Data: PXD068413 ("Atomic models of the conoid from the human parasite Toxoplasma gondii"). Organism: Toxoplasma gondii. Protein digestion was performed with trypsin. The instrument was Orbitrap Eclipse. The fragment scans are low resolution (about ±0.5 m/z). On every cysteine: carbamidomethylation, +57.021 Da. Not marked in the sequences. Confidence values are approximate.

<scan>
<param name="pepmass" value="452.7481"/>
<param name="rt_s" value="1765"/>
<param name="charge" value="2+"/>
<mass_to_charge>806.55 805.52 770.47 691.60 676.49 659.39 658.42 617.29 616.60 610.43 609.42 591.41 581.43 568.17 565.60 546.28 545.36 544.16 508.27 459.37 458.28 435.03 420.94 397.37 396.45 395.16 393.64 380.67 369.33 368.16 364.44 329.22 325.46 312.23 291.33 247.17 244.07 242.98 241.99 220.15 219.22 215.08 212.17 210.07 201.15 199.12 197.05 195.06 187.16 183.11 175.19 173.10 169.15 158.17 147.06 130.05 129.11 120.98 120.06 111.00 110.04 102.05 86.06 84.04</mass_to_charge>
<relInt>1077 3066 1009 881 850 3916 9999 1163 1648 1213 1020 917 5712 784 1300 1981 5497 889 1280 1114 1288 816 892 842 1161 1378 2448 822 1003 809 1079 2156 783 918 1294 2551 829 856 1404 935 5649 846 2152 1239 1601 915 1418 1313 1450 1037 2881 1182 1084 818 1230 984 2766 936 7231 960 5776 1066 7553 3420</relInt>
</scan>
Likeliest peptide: VFLSEGPR
How sure: secure
Runners-up: none in contention
Mods: none
Elemental formula: C41H65N11O12
Theoretical neutral mass: 903.4814 Da
Explained intensity: 45%
Bonds covered: 6 of 7
Protein match: Splicesome-associated protein, putative (TGME49_221950, A0A125YUB5)
Location: 318-325
Fragment annotation:
658.42 y(6)
86.06 imm(L/I)
120.06 imm(F)
219.22 a(2)
545.36 y(5)
659.39 y(6) M+1
805.52 y(7)
175.19 y(1)
247.17 b(2)
329.22 y(3)
546.28 y(5) M+1
458.28 y(4)
806.55 y(7) M+1
312.23 y(3)-NH3
158.17 y(1)-NH3